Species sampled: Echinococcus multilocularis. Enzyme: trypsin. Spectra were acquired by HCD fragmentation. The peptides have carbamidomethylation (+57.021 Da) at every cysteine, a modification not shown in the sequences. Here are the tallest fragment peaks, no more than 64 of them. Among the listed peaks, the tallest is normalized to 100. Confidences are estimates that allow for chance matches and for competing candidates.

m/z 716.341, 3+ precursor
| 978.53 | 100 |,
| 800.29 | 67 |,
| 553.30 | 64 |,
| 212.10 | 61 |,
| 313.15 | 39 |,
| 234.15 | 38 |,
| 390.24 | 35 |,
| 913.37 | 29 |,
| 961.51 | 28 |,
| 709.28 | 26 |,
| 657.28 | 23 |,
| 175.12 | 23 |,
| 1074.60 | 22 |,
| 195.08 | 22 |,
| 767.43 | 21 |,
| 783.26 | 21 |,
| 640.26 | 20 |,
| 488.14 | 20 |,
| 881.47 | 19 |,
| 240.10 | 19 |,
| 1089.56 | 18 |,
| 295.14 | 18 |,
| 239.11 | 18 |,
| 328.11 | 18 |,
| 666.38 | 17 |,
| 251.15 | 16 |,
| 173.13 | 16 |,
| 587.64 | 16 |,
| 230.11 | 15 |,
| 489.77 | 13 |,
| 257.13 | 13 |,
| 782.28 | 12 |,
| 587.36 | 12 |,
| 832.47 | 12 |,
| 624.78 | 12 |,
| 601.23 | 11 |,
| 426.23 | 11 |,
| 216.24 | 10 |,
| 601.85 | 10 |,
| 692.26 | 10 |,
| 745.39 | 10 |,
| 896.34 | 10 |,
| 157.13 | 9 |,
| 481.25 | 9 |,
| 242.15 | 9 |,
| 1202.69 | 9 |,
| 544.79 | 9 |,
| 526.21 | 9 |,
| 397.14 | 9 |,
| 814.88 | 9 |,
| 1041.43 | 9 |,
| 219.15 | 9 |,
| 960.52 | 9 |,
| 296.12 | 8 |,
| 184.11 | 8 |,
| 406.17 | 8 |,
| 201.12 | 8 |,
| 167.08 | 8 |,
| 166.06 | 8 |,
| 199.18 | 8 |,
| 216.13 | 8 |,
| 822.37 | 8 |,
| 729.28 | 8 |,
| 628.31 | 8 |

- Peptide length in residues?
  Residue count: 19.

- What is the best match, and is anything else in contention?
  {"NPTPDDCIQQPNTIYGVSK": "99%"}

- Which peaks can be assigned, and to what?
  y9 at 978.53; b7 at 800.29; y5 at 553.30; b2 at 212.10; b3 at 313.15; y2 at 234.15; y4 at 390.24; b8 at 913.37; b2-NH3 at 195.08; y7 at 767.43; b7-NH3 at 783.26; b6 at 640.26; int PDDC at 488.14; y8 at 881.47; y10-NH3 at 1089.56; b3-H2O at 295.14; int PDD at 328.11; y6 at 666.38; y9^2 at 489.77; int QQ at 257.13; b7-H2O at 782.28; int PDDCI at 601.23; int PNTI at 426.23; b8-NH3 at 896.34; y9-NH3^2 at 481.25; int IQ at 242.15; y10-H2O^2 at 544.79; int PTPDD at 526.21; b9 at 1041.43; y9-H2O at 960.52; b3-NH3 at 296.12; a2 at 184.11; y2-H2O at 216.13

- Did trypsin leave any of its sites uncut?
  Zero missed sites.

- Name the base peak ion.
  The signal at m/z 978.53 is annotated y9: the last 9 residues (PNTIYGVSK), charge 1+.

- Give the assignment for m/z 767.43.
  Peak m/z 767.43 -> y7: the last 7 residues (TIYGVSK), charge 1+.

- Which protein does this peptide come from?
  L-threonine 3-dehydrogenase, mitochondrial (EmuJ_000511900, A0A068Y017), residues 167 to 185.